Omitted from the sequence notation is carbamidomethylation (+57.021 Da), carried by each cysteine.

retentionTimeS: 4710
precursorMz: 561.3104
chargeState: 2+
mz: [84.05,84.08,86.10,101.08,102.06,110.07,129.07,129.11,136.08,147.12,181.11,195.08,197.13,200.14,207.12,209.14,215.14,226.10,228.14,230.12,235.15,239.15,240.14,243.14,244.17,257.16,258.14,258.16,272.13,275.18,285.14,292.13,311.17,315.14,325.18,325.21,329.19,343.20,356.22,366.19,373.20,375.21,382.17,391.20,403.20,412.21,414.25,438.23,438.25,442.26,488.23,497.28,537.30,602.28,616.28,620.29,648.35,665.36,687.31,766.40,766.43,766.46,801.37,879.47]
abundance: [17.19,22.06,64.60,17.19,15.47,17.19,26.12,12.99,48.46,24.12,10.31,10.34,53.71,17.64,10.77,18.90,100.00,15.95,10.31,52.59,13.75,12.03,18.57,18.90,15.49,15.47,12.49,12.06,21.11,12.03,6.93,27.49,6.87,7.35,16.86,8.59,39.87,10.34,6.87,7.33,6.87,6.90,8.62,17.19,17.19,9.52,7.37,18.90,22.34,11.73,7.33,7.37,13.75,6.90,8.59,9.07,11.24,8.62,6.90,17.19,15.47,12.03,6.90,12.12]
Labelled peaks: y2 +QK (275.18), y3 +Y (438.23), y4 +V (537.30), y5 +Q (665.36), y6 +T (766.40), b2 +EI (243.14), b3 +I (356.22), y2-NH3 (258.14), a2 (215.14), ITQV internal (442.26), immonium L/I (86.10), immonium Y (136.08)
Candidate peptides:
- EIITQVYQK: 99%
Modified residues: none
Molecular formula: C51H84N12O16
Monoisotopic mass: 1120.6128 Da
Error: -5.9 ppm
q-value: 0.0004
Measured neutral mass: 1120.606 Da

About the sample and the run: Sample conditions: organism: Helicobacter pylori. Proteolysis was carried out with trypsin.